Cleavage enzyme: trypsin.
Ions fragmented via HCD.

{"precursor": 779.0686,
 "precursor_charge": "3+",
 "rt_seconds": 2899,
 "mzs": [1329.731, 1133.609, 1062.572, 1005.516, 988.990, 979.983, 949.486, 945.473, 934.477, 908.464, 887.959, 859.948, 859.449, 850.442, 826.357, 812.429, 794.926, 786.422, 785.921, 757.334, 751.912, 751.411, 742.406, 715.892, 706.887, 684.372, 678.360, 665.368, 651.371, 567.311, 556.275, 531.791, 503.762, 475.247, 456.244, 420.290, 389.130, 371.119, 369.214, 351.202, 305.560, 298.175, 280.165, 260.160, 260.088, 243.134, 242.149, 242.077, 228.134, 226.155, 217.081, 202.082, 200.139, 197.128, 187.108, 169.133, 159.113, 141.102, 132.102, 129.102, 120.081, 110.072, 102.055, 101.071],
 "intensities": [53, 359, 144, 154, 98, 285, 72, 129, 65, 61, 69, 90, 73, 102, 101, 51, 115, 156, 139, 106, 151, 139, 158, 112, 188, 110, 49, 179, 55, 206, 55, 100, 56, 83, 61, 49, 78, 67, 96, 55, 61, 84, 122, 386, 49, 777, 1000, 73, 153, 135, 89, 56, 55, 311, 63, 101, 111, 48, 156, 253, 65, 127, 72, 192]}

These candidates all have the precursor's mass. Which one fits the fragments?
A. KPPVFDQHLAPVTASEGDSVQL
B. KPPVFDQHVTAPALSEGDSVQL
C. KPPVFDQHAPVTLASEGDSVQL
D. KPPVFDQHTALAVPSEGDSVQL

Candidate A.

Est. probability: 99%
Annotation: y2-H2O at 242.149, y2-NH3 at 243.134, y2 at 260.160, b10 at 1133.609, internal-PV at 197.128, b19-H2O^2 at 979.983, b10^2 at 567.311, Q immonium at 101.071, b13-H2O^2 at 706.887, b12^2 at 665.368, b14-H2O^2 at 742.406, b15-H2O^2 iso1 at 786.422, y1 at 132.102, internal-VQ at 228.134, b14^2 iso1 at 751.912, b9 at 1062.572, b14^2 at 751.411, b15-H2O^2 at 785.921, b2 at 226.155, b18^2 at 945.473, H immonium at 110.072, internal-PVT-H2O at 280.165, b15^2 at 794.926, b13^2 at 715.892, internal-SV-CO at 159.113, b6 at 684.372, b16-H2O^2 at 850.442, internal-PV-CO at 169.133, b9^2 at 531.791, b19^2 at 988.990, internal-APVT at 369.214, b16^2 iso1 at 859.948, internal-SE at 217.081, internal-PVT at 298.175, b8^2 at 475.247, internal-SEGD at 389.130, internal-GDS-H2O at 242.077, b16^2 at 859.449, E immonium at 102.055, b8 at 949.486, b17^2 at 887.959, F immonium at 120.081, internal-SV at 187.108, internal-PVTAS at 456.244, internal-VQ-CO at 200.139, internal-PPVFD at 556.275, b12 at 1329.731, b7 at 812.429, internal-GDS at 260.088